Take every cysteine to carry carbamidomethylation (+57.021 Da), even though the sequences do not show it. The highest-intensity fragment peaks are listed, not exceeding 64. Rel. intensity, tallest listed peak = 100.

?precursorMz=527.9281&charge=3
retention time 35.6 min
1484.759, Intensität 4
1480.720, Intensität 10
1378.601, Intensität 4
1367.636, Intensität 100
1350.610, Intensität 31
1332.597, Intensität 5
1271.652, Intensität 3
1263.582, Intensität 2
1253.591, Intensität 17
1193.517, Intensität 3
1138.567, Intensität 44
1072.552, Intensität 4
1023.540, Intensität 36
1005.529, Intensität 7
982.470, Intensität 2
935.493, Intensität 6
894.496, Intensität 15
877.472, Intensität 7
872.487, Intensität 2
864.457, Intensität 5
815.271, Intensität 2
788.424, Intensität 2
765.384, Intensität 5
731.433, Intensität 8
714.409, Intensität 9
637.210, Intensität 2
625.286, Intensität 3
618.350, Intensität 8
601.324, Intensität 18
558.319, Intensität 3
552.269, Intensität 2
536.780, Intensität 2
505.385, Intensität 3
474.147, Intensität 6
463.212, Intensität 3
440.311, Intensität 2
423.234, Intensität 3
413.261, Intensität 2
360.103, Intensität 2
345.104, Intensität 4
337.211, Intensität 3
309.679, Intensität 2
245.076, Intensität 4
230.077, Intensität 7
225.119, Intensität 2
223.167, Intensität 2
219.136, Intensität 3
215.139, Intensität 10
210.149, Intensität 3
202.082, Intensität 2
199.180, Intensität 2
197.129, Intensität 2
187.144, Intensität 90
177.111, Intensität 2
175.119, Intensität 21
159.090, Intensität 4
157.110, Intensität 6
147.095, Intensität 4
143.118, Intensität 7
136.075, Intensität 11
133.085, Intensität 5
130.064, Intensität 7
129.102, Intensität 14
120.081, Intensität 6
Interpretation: TLNDDEYIGMVRR - confident
Modifications: none
Molecular formula: C66H108N20O23S
Calculated mass: 1580.7617 Da
Precursor mass error: +0.5 ppm
Bond coverage: 9 of 12
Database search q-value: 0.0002
Ion assignments:
  136.08 imm(Y)
  157.11 y_1-H2O
  175.12 y_1
  187.14 a_2
  197.13 b_2-H2O
  202.08 ND-CO internal
  215.14 b_2
  230.08 ND internal
  245.08 DE internal
  309.68 y_5^2+
  345.10 NDD internal
  360.10 DDE internal
  413.26 y_3-NH3
  474.15 NDDE internal
  601.32 y_5-NH3
  618.35 y_5
  714.41 y_6-NH3
  731.43 y_6
  877.47 y_7-NH3
  894.50 y_7
  1005.53 y_8-H2O
  1023.54 y_8
  1138.57 y_9
  1253.59 y_10
  1350.61 y_11-NH3
  1367.64 y_11
  1480.72 y_12

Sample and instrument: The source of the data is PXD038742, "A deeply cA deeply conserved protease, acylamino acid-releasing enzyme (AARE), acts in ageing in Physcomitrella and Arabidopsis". Conditions of this sample: organism: Physcomitrella patens. Proteins were subjected to digestion with trypsin. Source instrument: Q Exactive.